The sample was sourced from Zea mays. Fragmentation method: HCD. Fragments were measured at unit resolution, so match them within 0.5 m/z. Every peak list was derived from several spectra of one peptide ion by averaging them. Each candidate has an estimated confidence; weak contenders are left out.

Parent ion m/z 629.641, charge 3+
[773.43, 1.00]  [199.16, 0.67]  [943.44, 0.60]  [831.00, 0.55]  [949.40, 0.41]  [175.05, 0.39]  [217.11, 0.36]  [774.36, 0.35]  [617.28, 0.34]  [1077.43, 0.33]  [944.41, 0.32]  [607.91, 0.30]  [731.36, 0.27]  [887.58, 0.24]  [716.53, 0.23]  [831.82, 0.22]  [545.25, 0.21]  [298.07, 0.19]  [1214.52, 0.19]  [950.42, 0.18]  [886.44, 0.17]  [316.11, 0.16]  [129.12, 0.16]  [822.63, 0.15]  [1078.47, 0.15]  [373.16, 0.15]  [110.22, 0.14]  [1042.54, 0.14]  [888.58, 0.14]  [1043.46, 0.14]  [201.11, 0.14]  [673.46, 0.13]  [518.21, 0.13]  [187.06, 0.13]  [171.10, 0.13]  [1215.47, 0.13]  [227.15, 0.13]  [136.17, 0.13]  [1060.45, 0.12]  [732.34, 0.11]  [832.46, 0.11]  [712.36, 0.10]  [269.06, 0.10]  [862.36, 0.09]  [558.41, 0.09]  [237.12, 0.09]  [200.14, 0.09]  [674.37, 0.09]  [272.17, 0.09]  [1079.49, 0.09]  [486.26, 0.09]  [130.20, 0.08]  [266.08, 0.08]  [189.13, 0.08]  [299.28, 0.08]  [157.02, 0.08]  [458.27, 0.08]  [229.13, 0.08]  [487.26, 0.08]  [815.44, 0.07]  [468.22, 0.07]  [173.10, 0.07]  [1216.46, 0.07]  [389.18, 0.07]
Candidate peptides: {"IIDSLMHQSMGEGALER": 0.99}
Mods: none
Chemical formula: C78H131N23O27S2
Share of listed intensity explained: 47%
Residues whose order the peaks leave open: S4-M6, G11-E12, G13-E16
Marked peaks:
[773.43, 1.00](y14^2)  [199.16, 0.67](a2)  [943.44, 0.60](?)  [831.00, 0.55](y15^2)  [949.40, 0.41](y9)  [175.05, 0.39](y1)  [217.11, 0.36](?)  [774.36, 0.35](?)  [617.28, 0.34](?)  [1077.43, 0.33](y10)  [944.41, 0.32](?)  [607.91, 0.30](y11^2)  [731.36, 0.27](y7)  [887.58, 0.24](y16^2)  [716.53, 0.23](?)  [831.82, 0.22](?)  [545.25, 0.21](y5)  [298.07, 0.19](?)  [1214.52, 0.19](y11)  [950.42, 0.18](y9 isotope)  [886.44, 0.17](?)  [316.11, 0.16](?)  [129.12, 0.16](?)  [822.63, 0.15](?)  [1078.47, 0.15](y10 isotope)  [373.16, 0.15](?)  [110.22, 0.14](?)  [1042.54, 0.14](?)  [888.58, 0.14](?)  [1043.46, 0.14](?)  [201.11, 0.14](?)  [673.46, 0.13](y12^2 or b6)  [518.21, 0.13](?)  [187.06, 0.13](?)  [171.10, 0.13](?)  [1215.47, 0.13](y11 isotope)  [227.15, 0.13](b2)  [136.17, 0.13](?)  [1060.45, 0.12](y10-17)  [732.34, 0.11](y7 isotope)  [832.46, 0.11](?)  [712.36, 0.10](?)  [269.06, 0.10](?)  [862.36, 0.09](y8)  [558.41, 0.09](?)  [237.12, 0.09](?)  [200.14, 0.09](?)  [674.37, 0.09](?)  [272.17, 0.09](?)  [1079.49, 0.09](?)  [486.26, 0.09](?)  [130.20, 0.08](?)  [266.08, 0.08](?)  [189.13, 0.08](?)  [299.28, 0.08](?)  [157.02, 0.08](y1-18)  [458.27, 0.08](?)  [229.13, 0.08](?)  [487.26, 0.08](?)  [815.44, 0.07](?)  [468.22, 0.07](?)  [173.10, 0.07](?)  [1216.46, 0.07](?)  [389.18, 0.07](?)